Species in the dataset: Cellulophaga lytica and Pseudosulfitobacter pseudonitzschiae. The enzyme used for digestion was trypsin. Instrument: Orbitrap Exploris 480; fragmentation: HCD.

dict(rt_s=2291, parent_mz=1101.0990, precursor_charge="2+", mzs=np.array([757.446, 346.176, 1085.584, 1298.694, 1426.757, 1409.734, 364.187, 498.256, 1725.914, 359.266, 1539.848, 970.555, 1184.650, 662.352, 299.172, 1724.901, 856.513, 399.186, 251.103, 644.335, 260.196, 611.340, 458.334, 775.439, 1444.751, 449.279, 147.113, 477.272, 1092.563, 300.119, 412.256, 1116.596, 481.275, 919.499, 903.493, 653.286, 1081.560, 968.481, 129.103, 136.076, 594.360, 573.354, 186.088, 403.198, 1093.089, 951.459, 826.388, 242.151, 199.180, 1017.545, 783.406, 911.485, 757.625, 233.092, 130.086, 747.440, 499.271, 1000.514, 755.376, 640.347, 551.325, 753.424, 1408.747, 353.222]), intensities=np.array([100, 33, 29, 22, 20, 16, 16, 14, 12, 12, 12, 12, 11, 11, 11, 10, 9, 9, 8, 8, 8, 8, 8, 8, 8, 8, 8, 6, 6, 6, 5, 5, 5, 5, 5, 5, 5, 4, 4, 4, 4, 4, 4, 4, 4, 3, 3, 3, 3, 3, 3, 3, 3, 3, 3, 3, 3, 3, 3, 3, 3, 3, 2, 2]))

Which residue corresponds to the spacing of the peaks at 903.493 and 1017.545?
The distance between the peaks is 114.052, which fits the residue mass of asparagine (N), 114.043.

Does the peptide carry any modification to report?
No modification to report.

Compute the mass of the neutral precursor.
Take the m/z, subtract 1.00728, multiply what remains by 2, and you get 2200.183 Da.

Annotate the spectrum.
129.103 [y1-H2O] | 130.086 [y1-NH3] | 136.076 [Imm-Y] | 147.113 [y1] | 186.088 [internal GQ] | 233.092 [b2-H2O] | 242.151 [internal QI] | 251.103 [b2] | 260.196 [y2] | 299.172 [internal IGQ] | 300.119 [internal PSD] | 346.176 [b3-H2O] | 359.266 [y3] | 364.187 [b3] | 399.186 [internal VPSD] | 412.256 [internal IIGQ] | 449.279 [a4] | 458.334 [y4] | 477.272 [b4] | 498.256 [internal PSDVV] | 573.354 [y5] | 611.340 [internal PSDVVI] | 644.335 [b6-H2O] | 662.352 [b6] | 747.440 [a7] | 757.446 [y7] | 775.439 [b7] | 856.513 [y8] | 903.493 [b8] | 919.499 [y17^2+] | 970.555 [y9] | 1000.514 [b9-NH3] | 1017.545 [b9] | 1085.584 [y10] | 1116.596 [b10] | 1184.650 [y11] | 1298.694 [y12] | 1408.747 [y13-H2O] | 1409.734 [y13-NH3] | 1426.757 [y13] | 1444.751 [b13] | 1539.848 [y14] | 1724.901 [y16] | 1725.914 [y16 13C]

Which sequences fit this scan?
YSIIGQIQNVDNVPSDVVIK - 0.99